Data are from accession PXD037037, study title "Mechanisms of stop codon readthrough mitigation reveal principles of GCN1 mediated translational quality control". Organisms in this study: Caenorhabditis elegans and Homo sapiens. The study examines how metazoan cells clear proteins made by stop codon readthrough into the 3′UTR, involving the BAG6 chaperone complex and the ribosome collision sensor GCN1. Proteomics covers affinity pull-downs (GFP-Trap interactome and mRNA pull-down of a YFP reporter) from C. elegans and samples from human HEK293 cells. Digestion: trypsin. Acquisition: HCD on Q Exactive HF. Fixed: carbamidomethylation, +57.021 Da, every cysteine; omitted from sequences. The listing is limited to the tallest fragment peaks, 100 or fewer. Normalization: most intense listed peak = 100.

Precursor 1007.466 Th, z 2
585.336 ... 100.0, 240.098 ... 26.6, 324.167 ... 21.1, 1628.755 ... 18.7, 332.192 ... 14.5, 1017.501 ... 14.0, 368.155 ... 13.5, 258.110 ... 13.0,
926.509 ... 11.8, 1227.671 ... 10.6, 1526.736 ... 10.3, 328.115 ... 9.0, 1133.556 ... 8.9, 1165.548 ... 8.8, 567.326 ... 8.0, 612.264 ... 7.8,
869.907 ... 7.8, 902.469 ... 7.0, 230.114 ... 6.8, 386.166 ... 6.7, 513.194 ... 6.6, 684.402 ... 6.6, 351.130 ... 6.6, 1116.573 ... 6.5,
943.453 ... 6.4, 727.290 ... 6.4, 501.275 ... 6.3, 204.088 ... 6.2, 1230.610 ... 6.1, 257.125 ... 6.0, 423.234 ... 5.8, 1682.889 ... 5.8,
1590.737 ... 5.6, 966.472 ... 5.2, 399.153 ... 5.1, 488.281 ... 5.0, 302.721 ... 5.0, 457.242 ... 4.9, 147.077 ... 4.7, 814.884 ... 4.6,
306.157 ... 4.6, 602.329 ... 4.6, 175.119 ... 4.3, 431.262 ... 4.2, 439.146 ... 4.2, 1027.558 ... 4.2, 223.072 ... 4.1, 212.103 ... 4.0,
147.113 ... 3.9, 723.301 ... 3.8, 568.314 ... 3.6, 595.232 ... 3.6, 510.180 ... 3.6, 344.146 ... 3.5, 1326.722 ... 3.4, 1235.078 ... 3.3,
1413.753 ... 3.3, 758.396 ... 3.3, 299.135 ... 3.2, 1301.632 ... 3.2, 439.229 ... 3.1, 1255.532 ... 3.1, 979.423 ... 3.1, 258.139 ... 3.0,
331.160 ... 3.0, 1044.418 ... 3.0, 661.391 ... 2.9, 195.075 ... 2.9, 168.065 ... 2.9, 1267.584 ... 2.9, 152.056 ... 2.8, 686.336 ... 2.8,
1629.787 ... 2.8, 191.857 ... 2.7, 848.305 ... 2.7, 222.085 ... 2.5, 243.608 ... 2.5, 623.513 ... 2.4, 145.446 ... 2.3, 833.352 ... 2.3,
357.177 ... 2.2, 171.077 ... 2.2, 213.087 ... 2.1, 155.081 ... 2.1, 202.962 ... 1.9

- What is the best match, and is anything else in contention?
  EQQPDDANVDSMVPGVGQK (very high)

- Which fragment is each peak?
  [(585.336, "y6"), (240.098, "b2-H2O"), (1628.755, "y16"), (332.192, "y3"), (1017.501, "y10"), (368.155, "b3-H2O"), (258.110, "b2"), (328.115, "internal PDD"), (612.264, "internal PDDANV"), (869.907, "y17-H2O 2+"), (902.469, "y9"), (230.114, "a2"), (386.166, "b3"), (513.194, "internal PDDAN"), (684.402, "y7"), (1116.573, "y11"), (1230.610, "y12"), (257.125, "internal QQ"), (399.153, "internal PDDA"), (488.281, "y5"), (814.884, "y16 2+"), (431.262, "y4"), (147.113, "y1"), (568.314, "y6-NH3"), (1301.632, "y13"), (439.229, "internal PGVGQ"), (979.423, "b9-H2O"), (213.087, "internal PD"), (155.081, "internal PG")]